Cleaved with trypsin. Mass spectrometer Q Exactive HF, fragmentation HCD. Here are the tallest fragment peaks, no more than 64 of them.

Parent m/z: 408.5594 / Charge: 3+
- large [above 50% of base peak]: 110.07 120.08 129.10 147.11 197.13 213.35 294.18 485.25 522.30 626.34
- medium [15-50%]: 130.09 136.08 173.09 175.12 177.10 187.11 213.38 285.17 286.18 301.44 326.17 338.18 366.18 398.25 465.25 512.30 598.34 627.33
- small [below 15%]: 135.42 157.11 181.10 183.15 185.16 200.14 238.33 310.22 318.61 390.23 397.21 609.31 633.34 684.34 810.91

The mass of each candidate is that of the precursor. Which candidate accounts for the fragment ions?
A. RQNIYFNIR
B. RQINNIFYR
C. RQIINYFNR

Candidate B. Ion matches (b and y): 4 for A, 8 for B and 3 for C.

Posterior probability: 99%
Interpreted peaks: y1 = 175.12, y2 = 338.18, y3 = 485.25, y4 = 598.34, b2 = 285.17, b3 = 398.25, b4 = 512.30, b5 = 626.34, y1-H2O = 157.11, b5-NH3 = 609.31, F immonium = 120.08, Y immonium = 136.08